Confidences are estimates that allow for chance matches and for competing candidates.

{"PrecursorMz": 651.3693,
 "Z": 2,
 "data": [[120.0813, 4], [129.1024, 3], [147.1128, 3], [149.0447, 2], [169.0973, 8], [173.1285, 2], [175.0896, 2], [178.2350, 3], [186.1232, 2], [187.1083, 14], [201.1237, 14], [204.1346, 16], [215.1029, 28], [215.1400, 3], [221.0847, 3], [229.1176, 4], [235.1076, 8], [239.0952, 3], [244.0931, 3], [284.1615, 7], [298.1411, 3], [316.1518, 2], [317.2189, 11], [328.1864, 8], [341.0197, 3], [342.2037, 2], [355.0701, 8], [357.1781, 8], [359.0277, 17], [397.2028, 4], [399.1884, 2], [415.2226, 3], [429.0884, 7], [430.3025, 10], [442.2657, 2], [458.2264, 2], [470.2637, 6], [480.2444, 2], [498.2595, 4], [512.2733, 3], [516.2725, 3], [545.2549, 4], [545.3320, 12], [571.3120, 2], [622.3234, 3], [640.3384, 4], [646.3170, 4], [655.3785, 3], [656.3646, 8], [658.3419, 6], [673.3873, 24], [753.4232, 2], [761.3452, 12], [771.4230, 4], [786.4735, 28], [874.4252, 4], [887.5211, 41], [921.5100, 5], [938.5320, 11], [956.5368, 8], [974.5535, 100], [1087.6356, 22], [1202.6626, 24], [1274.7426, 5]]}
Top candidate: VDISTLQDLLGK - 0.99
Formula: C57H100N14O20
Monoisotopic mass: 1300.7238 Da
Explained intensity: 73%
Bond coverage: 11 of 11
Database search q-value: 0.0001
Source protein: Uncharacterized protein LOC113508998 (LOC113508998, A0A7E5X5J7)
Location: 333-344
Explained peaks:
  147.1128 y1
  204.1346 y2
  317.2189 y3
  430.3025 y4
  545.3320 y5
  673.3873 y6
  786.4735 y7
  887.5211 y8
  974.5535 y9
  1087.6356 y10
  1202.6626 y11
  215.1029 b2
  328.1864 b3
  415.2226 b4
  516.2725 b5
  129.1024 y1-H2O
  186.1232 y2-H2O
  655.3785 y6-H2O
  656.3646 y6-NH3
  956.5368 y9-H2O
  498.2595 b5-H2O
  187.1083 a2
  173.1285 internal IS-CO
  201.1237 internal IS
  215.1400 internal TL
  229.1176 internal DI
  244.0931 internal QD
  298.1411 internal DIS-H2O
  316.1518 internal DIS
  342.2037 internal DLL
  357.1781 internal LQD
  458.2264 internal TLQD
  470.2637 internal LQDL

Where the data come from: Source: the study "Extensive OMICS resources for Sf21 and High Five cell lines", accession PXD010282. The study's record names Spodoptera frugiperda and Trichoplusia ni. The sample: strain: High Five; material: cells; extract: tryptic peptides, high pH reversed-phase prefractionated; method: MaxQuant Andromeda peak list, HCD FTMS. Protease used: trypsin. Charge deconvolution was applied to those fragments whose charge was readable.